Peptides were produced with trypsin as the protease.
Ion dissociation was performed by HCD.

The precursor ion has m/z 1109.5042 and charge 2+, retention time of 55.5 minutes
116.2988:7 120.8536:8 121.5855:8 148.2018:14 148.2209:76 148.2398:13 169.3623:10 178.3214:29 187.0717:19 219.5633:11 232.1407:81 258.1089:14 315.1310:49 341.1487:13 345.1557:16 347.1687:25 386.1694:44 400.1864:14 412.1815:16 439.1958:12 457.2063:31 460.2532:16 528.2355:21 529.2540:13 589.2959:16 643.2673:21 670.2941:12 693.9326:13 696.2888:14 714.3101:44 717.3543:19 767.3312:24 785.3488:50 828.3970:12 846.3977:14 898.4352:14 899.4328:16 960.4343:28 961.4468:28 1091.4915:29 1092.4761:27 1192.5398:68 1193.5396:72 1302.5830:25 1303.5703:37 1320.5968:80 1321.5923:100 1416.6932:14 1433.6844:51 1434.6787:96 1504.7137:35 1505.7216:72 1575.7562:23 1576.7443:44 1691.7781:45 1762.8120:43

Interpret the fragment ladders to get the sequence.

The neutral mass of the precursor (m/z 1109.5042, 2+) is 2216.994 Da.

y series from the C-terminal end, starting value H2O + H+ (19.018):
y2 232.1407: +213.1229 = a gap that could be G + R, or N + V
y3 347.1687: +115.0280 = D
y4 460.2532: +113.0845 = L/I
y5 589.2959: +129.0427 = E
y6 717.3543: +128.0584 = Q
y7 846.3977: +129.0434 = E
y8 960.4343: +114.0366 = N
y9 1091.4915: +131.0572 = M
y10 1192.5398: +101.0483 = T
y11 1320.5968: +128.0570 = Q
y12 1433.6844: +113.0876 = L/I
y13 1504.7137: +71.0293 = A
y14 1575.7562: +71.0425 = A
From the last y ion up to MH+: 642.24 = a gap that this step does not resolve

b ladder, starting at 1.007 for a proton, read from the N-terminus:
b? 187.0717: +186.0644 = a gap that could be W, or A + D, or E + G
b? 315.1310: +128.0593 = Q
b? 386.1694: +71.0384 = A
b? 457.2063: +71.0369 = A
b? 528.2355: +71.0292 = A
b? 643.2673: +115.0318 = D
b? 714.3101: +71.0428 = A
b? 785.3488: +71.0387 = A
b? 898.4352: +113.0864 = L/I

The steps fix [186.0644 Da]QAAADAALQTMNEQELD[213.1229 Da], where a mass stands for residues that they leave open. Any L could be I.

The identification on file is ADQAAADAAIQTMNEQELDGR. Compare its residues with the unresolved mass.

The gap of 186.0644 is AD, calculated 186.064.
The gap of 213.1229 is GR, calculated 213.123.
Its calculated mass is 2216.997 Da, and the precursor gives 2216.994.

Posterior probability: 99%
Ion assignments: 232.14 = y(2) +GR, 347.17 = y(3) +D, 460.25 = y(4) +L, 589.30 = y(5) +E, 717.35 = y(6) +Q, 846.40 = y(7) +E, 960.43 = y(8) +N, 1091.49 = y(9) +M, 1192.54 = y(10) +T, 1320.60 = y(11) +Q, 1433.68 = y(12) +I, 1504.71 = y(13) +A, 1575.76 = y(14) +A, 187.07 = b(2) +AD, 315.13 = b(3) +Q, 386.17 = b(4) +A, 457.21 = b(5) +A, 528.24 = b(6) +A, 643.27 = b(7) +D, 714.31 = b(8) +A, 785.35 = b(9) +A, 898.44 = b(10) +I, 828.40 = y(7)-H2O, 1302.58 = y(11)-H2O, 1303.57 = y(11)-NH3, 439.20 = b(5)-H2O, 696.29 = b(8)-H2O, 767.33 = b(9)-H2O, 258.11 = int(EQ), 1193.54 = y(10) 13C, 1321.59 = y(11) 13C